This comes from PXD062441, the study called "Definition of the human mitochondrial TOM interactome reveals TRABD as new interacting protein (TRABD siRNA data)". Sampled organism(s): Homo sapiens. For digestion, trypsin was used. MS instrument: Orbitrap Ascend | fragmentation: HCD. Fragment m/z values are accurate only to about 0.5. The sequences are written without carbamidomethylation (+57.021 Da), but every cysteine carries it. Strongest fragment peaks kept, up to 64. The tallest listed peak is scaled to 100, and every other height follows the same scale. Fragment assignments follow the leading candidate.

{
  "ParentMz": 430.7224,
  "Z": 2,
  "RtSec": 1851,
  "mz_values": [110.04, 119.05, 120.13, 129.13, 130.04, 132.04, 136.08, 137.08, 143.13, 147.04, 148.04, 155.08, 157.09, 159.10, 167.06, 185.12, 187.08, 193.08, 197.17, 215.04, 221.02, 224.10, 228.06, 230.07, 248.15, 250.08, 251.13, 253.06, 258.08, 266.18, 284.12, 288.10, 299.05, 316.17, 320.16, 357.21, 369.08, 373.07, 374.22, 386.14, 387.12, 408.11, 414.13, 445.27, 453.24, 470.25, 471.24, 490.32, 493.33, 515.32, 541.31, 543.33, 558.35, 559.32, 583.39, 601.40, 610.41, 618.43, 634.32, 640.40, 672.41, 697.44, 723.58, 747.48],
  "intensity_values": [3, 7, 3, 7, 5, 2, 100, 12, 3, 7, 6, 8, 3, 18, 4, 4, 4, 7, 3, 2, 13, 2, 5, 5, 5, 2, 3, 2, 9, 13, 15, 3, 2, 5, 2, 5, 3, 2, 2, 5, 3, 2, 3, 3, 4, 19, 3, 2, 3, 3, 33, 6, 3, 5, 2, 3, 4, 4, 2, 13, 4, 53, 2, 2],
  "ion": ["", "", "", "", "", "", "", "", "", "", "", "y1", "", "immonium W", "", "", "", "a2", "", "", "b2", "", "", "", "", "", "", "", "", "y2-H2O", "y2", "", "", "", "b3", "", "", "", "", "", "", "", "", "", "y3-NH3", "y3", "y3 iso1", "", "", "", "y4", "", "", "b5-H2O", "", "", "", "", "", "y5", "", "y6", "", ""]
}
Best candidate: YGVAWEK(+8.01) - 99%
PTMs: a heavy SILAC label on K7
Formula: C35[13C]6H57N7[15N]2O11
Calculated mass: 859.4320 Da
Error: -2.0 ppm
Cleavages seen: 6 of 6
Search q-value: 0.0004
Precursor neutral mass: 859.430 Da
Order taken from the database: none